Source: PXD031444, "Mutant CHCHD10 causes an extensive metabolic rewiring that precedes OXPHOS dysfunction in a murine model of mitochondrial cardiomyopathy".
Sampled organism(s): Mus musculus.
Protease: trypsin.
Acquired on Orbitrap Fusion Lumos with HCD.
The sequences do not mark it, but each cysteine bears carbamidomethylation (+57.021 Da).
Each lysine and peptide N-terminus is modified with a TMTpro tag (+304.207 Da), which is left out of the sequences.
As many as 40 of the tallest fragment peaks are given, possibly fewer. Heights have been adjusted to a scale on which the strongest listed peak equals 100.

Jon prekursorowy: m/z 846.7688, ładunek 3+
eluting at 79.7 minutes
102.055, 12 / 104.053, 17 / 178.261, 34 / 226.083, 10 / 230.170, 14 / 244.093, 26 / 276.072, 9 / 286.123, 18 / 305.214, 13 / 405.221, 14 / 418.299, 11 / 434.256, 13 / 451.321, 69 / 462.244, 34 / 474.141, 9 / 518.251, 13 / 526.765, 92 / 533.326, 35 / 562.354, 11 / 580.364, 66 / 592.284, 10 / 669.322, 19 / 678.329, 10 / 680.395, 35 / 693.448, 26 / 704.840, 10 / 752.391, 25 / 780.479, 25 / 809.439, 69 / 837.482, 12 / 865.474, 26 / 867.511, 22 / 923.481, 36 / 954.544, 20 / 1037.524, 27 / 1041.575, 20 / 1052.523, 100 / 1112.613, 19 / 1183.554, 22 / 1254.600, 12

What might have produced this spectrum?
1. LDFENEMATAASSSSLEK [secure]

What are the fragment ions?
imm. E (102.055); imm. M (104.053); internal EN-H2O (226.083); internal EN (244.093); tag ion (305.214); b1 (418.299); y5++ (434.256); y1 (451.321); b2 (533.326); y2-H2O (562.354); y2 (580.364); b3 (680.395); y3 (693.448); y4 (780.479); b4 (809.439); y5 (867.511); b5 (923.481); y6 (954.544); y7 (1041.575); b6 (1052.523); y8 (1112.613); b7 (1183.554); b8 (1254.600)

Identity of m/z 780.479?
The peak at m/z 780.479 is the ion y4, which here means the last 4 residues (SLEK), charge 1+.

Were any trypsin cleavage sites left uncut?
None present.

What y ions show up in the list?
y1, y2, y3, y4, y5, y6, y7 and y8.

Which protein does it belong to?
Actin, alpha skeletal muscle (Acta1, P68134), residues 223 to 240; the same sequence is also encoded elsewhere (other genes: 4).